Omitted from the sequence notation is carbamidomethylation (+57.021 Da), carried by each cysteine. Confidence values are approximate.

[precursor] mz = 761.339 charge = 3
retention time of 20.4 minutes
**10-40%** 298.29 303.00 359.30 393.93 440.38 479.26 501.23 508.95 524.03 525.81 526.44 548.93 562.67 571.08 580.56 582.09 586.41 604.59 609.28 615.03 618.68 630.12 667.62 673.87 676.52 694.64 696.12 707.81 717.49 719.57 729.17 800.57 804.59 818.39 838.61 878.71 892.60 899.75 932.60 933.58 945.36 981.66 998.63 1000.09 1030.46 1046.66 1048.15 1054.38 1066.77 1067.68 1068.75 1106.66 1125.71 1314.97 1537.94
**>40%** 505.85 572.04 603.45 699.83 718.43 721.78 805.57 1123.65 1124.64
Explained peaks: 359.30: b3, 440.38: y3, 524.03: b10(2+), 526.44: b5-17, 562.67: y10(2+), 580.56: b11(2+), 586.41: y4-17, 603.45: y4, 696.12: b14(2+), 717.49: b7, 718.43: y5, 804.59: b8, 805.57: y6, 892.60: y7, 932.60: b9, 981.66: b19-18(2+), 1046.66: b10, 1054.38: b20(2+), 1066.77: y9, 1123.65: y10
Putative IDs:
- SDRPSSSSQNIGSSSSN(+0.98)YHQR (95%)
Calculated mass: 2280.9955 Da
Cleavages seen: 13 of 20
Species: Drosophila melanogaster
Measured neutral mass: 2280.995 Da

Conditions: Sample source (organism): Drosophila melanogaster. Sample details: strain: S2; material: cells, immunoprecipitated gel band. The proteins had been digested by trypsin. Instrument: LTQ Orbitrap Elite (fragmentation by CID). Fragment masses are of low resolution, good to about 0.5 m/z.